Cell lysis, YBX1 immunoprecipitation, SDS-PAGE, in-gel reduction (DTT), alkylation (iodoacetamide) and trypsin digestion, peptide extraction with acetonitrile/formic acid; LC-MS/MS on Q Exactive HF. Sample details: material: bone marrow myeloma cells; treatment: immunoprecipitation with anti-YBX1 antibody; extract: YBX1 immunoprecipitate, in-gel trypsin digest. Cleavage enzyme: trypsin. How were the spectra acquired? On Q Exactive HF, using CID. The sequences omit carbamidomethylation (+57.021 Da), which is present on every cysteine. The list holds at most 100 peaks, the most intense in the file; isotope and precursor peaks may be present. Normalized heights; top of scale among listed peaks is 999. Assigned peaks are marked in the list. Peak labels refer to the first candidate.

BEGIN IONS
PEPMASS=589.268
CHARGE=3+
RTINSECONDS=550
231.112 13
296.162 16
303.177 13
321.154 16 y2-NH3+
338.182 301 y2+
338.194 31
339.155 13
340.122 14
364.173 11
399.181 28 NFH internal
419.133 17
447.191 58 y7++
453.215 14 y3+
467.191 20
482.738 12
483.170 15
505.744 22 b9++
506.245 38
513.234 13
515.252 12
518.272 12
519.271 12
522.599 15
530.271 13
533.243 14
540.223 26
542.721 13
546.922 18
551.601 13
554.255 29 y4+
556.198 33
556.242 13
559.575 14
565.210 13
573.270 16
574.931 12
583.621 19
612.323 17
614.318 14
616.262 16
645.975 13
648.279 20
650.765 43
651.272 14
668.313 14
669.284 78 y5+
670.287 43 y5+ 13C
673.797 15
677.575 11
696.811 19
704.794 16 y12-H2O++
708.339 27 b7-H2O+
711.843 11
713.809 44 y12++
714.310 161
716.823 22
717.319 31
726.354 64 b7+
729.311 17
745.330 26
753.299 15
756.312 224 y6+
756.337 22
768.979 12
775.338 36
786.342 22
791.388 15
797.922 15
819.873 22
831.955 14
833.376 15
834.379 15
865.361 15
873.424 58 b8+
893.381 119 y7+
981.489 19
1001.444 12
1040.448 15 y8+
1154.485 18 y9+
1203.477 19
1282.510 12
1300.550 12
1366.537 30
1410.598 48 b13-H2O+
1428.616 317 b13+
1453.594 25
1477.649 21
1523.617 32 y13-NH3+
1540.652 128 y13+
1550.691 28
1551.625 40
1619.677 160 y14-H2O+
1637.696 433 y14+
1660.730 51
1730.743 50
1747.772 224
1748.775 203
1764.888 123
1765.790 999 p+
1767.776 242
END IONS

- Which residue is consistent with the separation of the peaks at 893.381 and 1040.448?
  The separation is 147.067, consistent with phenylalanine (F) at residue mass 147.068.

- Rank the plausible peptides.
  KPNSGQNFHSDTDYR (confident)

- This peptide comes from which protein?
  OTU domain-containing protein 4 (Otud4, B2RRE7), residues 346 to 360.

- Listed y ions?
  y2, y3, y4, y5, y6, y7, y8, y9, y12, y13 and y14.